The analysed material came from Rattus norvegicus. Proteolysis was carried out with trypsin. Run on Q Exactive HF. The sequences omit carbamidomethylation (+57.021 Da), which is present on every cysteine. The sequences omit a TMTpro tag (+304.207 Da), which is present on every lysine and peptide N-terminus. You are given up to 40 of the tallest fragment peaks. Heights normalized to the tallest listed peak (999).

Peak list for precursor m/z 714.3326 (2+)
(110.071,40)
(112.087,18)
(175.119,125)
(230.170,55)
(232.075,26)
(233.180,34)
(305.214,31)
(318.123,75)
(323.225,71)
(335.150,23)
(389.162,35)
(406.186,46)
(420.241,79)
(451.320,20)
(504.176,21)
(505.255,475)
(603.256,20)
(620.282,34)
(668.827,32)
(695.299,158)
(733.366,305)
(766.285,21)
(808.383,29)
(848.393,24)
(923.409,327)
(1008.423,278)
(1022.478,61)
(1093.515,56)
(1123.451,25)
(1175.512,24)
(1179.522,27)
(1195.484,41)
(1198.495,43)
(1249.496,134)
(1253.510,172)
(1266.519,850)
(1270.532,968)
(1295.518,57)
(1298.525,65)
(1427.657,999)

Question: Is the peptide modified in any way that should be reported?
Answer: Negative.

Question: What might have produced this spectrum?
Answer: DCDLDVACR
Confidence: 99%
Could also be: nothing close

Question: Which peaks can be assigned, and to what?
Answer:
- y1+, 175.119
- y2+, 335.150
- y3+, 406.186
- y4+, 505.255
- y5+, 620.282
- y6+, 733.366
- y7+, 848.393
- y8+, 1008.423
- b1+, 420.241
- b3+, 695.299
- b4+, 808.383
- b5+, 923.409
- b6+, 1022.478
- b7+, 1093.515
- y2-NH3+, 318.123
- y3-NH3+, 389.162
- y5-NH3+, 603.256
- precursor+, 1427.657
- int. CDLD, 504.176
- Imm-R-NH3, 112.087
- intact tag, 305.214

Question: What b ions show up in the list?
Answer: b1, b3, b4, b5, b6 and b7.

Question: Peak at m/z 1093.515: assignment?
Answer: The peak at m/z 1093.515 belongs to b7+, i.e. the first 7 residues (DCDLDVA), charge 1+.